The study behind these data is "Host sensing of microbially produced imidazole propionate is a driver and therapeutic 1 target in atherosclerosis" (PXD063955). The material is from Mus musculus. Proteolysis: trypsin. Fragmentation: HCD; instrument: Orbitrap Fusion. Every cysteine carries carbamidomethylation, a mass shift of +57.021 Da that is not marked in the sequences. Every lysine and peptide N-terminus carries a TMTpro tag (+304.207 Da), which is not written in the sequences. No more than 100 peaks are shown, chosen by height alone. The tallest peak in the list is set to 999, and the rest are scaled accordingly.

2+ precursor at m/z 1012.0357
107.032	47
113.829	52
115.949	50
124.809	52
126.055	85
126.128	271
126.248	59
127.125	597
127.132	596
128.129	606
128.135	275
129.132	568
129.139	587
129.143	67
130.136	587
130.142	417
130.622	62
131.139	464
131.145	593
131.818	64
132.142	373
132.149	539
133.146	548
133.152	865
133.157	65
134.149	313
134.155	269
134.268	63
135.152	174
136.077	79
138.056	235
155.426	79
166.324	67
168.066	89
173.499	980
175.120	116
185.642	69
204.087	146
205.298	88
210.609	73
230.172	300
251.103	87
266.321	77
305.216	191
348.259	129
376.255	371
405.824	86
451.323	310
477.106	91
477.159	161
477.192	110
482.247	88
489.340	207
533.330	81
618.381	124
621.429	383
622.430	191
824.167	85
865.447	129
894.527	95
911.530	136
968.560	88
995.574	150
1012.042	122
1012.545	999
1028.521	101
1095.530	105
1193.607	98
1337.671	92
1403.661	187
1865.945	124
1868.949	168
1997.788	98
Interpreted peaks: reporter at 133.152; reporter at 128.129; reporter at 127.125; reporter at 127.132; reporter at 131.145; reporter at 129.139; reporter at 130.136; reporter at 129.132; reporter at 133.146; reporter at 132.149; reporter at 131.139; reporter at 130.142; y_3 at 621.429; reporter at 132.142; b_1 at 376.255; reporter at 134.149; y_1 at 451.323; reporter at 128.135; reporter at 126.128; reporter at 134.155; b_2 at 489.340; y_3 isotope at 622.430; whole tag at 305.216; reporter at 135.152; y_7 at 995.574; b_5 at 865.447; a_1 at 348.259; b_3 at 618.381; prec^2+ at 1012.042; b_6 at 1028.521; y_6 at 894.527; imm. Y at 136.077; reporter at 129.143; reporter at 133.157
Likeliest peptide: AIECSYTSADGLK (confidence 99%)
Modifications: only the fixed ones
Calculated monoisotopic mass: 2022.0589 Da
Matched intensity: 66%
Protein: 7-dehydrocholesterol reductase (Dhcr7, O88455)
Residues: 373-385
Residues whose order the peaks leave open: C4-S5, S8-D10, G11-L12